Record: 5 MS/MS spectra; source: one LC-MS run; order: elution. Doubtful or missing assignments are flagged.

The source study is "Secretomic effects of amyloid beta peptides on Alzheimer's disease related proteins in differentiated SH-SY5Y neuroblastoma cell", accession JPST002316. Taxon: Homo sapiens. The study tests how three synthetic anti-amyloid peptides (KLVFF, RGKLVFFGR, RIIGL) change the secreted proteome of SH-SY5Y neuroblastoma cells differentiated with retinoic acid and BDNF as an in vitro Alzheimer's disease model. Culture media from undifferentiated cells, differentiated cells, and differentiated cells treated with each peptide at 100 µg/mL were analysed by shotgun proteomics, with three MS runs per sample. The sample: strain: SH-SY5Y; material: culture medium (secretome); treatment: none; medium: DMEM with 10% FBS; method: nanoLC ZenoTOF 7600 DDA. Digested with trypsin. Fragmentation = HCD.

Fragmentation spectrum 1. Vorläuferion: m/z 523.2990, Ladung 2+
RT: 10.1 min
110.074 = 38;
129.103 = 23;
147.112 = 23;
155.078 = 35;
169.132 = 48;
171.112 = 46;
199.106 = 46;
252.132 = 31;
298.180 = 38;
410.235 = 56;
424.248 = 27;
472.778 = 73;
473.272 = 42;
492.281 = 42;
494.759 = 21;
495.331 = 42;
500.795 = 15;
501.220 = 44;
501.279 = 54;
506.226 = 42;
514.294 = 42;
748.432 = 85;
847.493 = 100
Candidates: {"TPVSEK(cam)VTK": "35%", "TPVSE(cam)KVTK": "30%"}
The fragments leave the site open.
Fragment matches under the best match:
129.103 → y1-H2O
147.112 → y1
171.112 → a2
199.106 → b2
298.180 → b3
424.248 → y7++
472.778 → y8++
514.294 → precursor-H2O++
748.432 → y6
847.493 → y7

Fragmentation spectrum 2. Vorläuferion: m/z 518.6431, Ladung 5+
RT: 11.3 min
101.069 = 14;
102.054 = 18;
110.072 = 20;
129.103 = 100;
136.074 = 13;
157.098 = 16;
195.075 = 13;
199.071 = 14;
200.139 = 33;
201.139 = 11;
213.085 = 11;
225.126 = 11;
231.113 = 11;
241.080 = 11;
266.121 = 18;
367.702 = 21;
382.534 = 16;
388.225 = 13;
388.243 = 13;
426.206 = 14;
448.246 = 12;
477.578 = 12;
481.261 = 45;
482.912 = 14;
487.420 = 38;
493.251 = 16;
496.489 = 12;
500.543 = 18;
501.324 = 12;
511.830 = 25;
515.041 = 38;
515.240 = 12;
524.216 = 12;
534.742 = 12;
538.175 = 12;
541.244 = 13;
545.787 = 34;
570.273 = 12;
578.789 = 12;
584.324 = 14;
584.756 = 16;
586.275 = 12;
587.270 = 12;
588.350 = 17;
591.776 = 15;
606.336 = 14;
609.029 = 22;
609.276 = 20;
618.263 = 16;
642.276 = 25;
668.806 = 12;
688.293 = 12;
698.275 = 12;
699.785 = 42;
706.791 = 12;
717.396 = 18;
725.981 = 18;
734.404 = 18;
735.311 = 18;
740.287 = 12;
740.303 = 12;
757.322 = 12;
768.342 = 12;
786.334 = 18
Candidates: {"AGVLQGHAVQETDDTSHQEAAC(cam)HK": "80%"}
Fragment matches:
101.069 → a2
102.054 → imm E
110.072 → imm H
129.103 → y1-H2O
200.139 → a3
367.702 → b8++
481.261 → b10++
500.543 → y13+++
515.041 → precursor-H2O^5
515.240 → y4
545.787 → b11++
584.756 → y10++
586.275 → y5
642.276 → y11++
699.785 → y12++
734.404 → b8

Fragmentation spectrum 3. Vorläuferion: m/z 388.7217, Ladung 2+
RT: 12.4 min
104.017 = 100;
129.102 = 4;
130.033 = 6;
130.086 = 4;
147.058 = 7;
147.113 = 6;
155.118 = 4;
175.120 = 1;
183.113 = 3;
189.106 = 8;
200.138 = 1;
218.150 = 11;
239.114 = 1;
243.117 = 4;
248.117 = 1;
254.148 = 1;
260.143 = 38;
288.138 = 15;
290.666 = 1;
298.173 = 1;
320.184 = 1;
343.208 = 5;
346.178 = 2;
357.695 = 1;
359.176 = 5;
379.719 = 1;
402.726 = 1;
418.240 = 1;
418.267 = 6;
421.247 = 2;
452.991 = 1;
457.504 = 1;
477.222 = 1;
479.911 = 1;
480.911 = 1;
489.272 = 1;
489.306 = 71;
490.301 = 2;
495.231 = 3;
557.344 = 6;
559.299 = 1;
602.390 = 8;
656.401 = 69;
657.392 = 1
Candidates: {"C(pam)LASIAK": "90%"}
Formula: C33H61N9O10S | Matched intensity: 43%
Fragment matches:
129.102 → y1-H2O
130.086 → y1-NH3
147.058 → a1
147.113 → y1
200.138 → y2-H2O
218.150 → y2
260.143 → a2
288.138 → b2
359.176 → b3
379.719 → precursor-H2O++
418.267 → y4
489.306 → y5
602.390 → y6

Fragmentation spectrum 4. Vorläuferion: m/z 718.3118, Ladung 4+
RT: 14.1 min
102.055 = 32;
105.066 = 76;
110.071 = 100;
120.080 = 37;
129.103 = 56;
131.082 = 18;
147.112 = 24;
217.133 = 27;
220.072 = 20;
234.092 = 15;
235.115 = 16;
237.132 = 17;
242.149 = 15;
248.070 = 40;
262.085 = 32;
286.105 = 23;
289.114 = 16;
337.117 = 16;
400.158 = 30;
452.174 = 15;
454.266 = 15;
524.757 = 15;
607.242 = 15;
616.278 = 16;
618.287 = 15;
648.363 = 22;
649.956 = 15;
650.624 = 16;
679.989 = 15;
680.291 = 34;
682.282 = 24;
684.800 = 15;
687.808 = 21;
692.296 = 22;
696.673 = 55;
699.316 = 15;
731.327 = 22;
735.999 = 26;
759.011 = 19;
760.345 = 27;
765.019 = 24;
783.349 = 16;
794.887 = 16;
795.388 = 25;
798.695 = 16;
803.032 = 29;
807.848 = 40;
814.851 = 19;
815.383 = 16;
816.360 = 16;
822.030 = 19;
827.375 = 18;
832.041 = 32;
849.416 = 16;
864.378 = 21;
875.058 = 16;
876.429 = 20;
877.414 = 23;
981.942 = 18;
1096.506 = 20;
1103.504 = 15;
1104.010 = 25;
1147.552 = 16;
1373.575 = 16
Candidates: {"SC(cam)ESNSPFPVHPGTPEC(pam)C(cam)THEGLEK": "35%"}
Fragment matches:
102.055 → imm E
110.071 → imm H
120.080 → imm F
129.103 → y1-H2O
147.112 → y1
220.072 → a2
248.070 → b2
289.114 → int SNS
735.999 → y19+++
765.019 → y20+++
795.388 → y7-H2O
803.032 → y21+++
814.851 → y14++
832.041 → y22+++
875.058 → y23+++
1103.504 → y19++
1104.010 → y19++ iso1
1373.575 → y11

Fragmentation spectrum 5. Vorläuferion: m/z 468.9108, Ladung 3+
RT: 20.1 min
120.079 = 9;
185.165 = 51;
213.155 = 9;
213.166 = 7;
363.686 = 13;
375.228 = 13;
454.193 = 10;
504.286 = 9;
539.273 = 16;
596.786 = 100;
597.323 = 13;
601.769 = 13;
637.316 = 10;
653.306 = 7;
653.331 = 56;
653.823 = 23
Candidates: {"VLDQYIFELSR plus a sodium ion in place of a proton (+21.982 Da), site not determined": "40%"}
Fragment matches:
120.079 → imm F
185.165 → a2
539.273 → y8++
596.786 → y9++
653.331 → y10++